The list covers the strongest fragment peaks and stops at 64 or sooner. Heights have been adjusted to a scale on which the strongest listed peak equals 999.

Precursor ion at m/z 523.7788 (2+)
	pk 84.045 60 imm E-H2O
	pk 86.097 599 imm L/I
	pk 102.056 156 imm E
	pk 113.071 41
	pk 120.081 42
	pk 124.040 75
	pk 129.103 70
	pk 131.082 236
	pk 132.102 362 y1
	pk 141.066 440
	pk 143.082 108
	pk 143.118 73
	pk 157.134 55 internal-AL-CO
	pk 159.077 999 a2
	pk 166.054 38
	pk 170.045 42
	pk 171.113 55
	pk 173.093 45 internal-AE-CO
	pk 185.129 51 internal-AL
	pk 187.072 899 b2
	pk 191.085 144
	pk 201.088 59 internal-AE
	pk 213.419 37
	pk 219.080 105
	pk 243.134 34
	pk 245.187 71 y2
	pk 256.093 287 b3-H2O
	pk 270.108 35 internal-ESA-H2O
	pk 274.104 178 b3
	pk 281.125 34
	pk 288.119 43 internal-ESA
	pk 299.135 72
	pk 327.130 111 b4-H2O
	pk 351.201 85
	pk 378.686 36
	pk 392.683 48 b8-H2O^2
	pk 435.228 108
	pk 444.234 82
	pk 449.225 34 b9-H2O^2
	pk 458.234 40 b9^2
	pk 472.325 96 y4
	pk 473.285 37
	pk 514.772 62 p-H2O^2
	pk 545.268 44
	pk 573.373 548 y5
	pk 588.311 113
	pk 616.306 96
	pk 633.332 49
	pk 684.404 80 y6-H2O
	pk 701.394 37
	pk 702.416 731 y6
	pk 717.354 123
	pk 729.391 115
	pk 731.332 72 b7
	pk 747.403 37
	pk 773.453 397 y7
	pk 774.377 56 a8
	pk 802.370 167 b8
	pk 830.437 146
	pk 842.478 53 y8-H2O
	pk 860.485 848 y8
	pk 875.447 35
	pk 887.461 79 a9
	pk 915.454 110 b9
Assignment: GESAETRALL
Reliability: high
PTMs: none
Elemental formula: C43H75N13O17
Calculated monoisotopic mass: 1045.5404 Da
Backbone bonds with an ion: 8 of 9
Protein: Tubulin-specific chaperone D (TBCD, Q9BTW9)
Position in protein: 31-40
Precursor neutral mass: 1045.543 Da
Probable second peptide in the scan: SMLEDVQRA (2+, m/z 524.76): 219.080 is b2, 473.285 is y4, 588.311 is y5, 717.354 is y6, 830.437 is y7

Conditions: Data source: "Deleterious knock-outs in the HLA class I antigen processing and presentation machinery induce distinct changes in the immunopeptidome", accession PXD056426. Material from Homo sapiens was analysed. Sample conditions: strain: HAP1; material: cultured cells; extract: HLA class I immunopeptides (W6/32 immunoprecipitation). Protease treatment was omitted before the peptides were measured. The peptide ions were fragmented by HCD; the mass spectrometer was Q Exactive HF.